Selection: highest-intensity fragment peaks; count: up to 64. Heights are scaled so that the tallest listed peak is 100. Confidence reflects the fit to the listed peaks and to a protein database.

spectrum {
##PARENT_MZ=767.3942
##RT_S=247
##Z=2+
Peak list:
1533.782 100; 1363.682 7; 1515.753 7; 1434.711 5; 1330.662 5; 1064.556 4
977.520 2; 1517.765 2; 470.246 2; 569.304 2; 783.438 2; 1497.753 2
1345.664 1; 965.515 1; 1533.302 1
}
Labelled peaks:
- 569.304: y5
- 783.438: y7
- 977.520: y9
- 1363.682: y14
- 1434.711: y15
- 1064.556: b12
- 1330.662: b14
- 1345.664: y14-H2O
- 1533.782: parent
Proposed sequence: VAGGSNAGHTIVHEGK, 90%
Mods: none
Chemical formula: C64H104N22O22
Calculated monoisotopic mass: 1532.7696 Da
Order not fixed by the main ion series: G3-A7, G8-H9, T10-I11, H13-E14, G15-K16

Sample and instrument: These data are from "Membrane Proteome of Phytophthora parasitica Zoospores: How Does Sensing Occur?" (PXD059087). In terms of species, the sample is from Phytophthora nicotianae. Sample details: material: zoospore flagella membrane fraction; time: zoospore stage; medium: V8 liquid medium, then 2% water agar for 7 days, zoospores released in water; extract: membrane-enriched (Mem-PER), SDS-PAGE gel band in-gel tryptic digest. The proteins were cleaved with trypsin. Mass spectrometer used: timsTOF Pro.